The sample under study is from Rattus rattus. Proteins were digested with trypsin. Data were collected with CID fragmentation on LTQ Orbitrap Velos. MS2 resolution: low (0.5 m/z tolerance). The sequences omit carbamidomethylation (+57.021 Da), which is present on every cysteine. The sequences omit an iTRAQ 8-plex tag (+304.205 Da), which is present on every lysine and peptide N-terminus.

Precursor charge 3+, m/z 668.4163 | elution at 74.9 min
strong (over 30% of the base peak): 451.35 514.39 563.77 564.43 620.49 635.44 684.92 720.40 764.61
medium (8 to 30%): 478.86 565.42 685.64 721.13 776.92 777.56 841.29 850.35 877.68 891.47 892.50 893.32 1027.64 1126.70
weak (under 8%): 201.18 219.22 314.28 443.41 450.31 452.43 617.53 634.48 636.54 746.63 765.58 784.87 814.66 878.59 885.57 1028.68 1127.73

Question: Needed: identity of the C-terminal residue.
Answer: Lysine [K].

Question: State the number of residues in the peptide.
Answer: 14 amino acid residues.

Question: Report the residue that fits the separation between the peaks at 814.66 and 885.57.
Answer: It works out to 70.91, which fits alanine (A) (residue mass 71.04).

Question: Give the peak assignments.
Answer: 443.41 = b(6)(2+); 451.35 = y(1); 452.43 = y(1) isotope; 478.86 = b(7)(2+); 514.39 = b(8)(2+); 563.77 = b(9)(2+); 564.43 = y(2); 565.42 = y(2) isotope; 617.53 = y(3)-H2O; 620.49 = b(10)(2+); 635.44 = y(3); 636.54 = y(3) isotope; 684.92 = b(11)(2+); 720.40 = b(12)(2+); 746.63 = y(4)-H2O; 764.61 = y(4); 765.58 = y(4) isotope; 776.92 = b(13)(2+); 814.66 = b(5); 877.68 = y(5); 878.59 = y(5) isotope; 885.57 = b(6); 1027.64 = b(8); 1028.68 = b(8) isotope; 1126.70 = b(9); 1127.73 = b(9) isotope

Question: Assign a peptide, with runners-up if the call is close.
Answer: GLPEIAAAVLEALK - 99%

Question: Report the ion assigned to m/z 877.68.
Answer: The peak at m/z 877.68 is assigned to y(5), which represents the last 5 residues (LEALK), charge 1+.

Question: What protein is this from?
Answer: Probable gluconokinase (Idnk, Q32PY9, Rattus norvegicus), residues 172 to 185.